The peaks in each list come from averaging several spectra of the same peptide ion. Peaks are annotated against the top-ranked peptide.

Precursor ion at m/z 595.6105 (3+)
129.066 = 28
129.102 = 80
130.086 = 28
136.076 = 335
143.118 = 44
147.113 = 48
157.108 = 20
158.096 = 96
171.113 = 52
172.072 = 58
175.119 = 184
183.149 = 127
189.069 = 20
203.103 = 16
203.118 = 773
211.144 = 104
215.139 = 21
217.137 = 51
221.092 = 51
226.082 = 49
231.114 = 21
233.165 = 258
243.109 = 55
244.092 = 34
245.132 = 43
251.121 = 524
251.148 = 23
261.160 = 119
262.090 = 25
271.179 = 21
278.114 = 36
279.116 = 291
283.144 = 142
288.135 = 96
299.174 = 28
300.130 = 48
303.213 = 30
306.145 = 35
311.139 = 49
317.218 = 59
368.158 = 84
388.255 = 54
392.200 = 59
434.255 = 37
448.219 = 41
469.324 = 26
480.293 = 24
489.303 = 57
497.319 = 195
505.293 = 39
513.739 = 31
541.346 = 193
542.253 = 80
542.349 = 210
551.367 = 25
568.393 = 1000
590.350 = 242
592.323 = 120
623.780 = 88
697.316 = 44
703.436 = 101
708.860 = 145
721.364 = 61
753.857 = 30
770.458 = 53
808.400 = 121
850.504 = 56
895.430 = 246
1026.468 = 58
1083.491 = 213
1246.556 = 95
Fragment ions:
175.119 y1 +R
303.213 y2 +K
434.255 y3 +M
505.293 y4 +A
592.323 y5 +S
721.364 y6 +E
808.400 y7 +S
895.430 y8 +S
448.219 y8++
1026.468 y9 +M
513.739 y9++
1083.491 y10 +G
542.253 y10++
1246.556 y11 +Y
623.780 y11++
697.316 y12++ +F
753.857 y13++ +L
279.116 b2 +FM
392.200 b3 +L
157.108 y1-H2O
251.121 a2
368.158 internal FYG
136.076 immonium Y
Proposed sequence: FMLFYGMSSESAMKR
Reliability: 99%
Mods: none
Elemental formula: C79H121N19O22S3
Theoretical neutral mass: 1783.8096 Da
Explained intensity: 36%
Cleavages seen: 13 of 14

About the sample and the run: organism=Escherichia coli. Acquired with HCD fragmentation.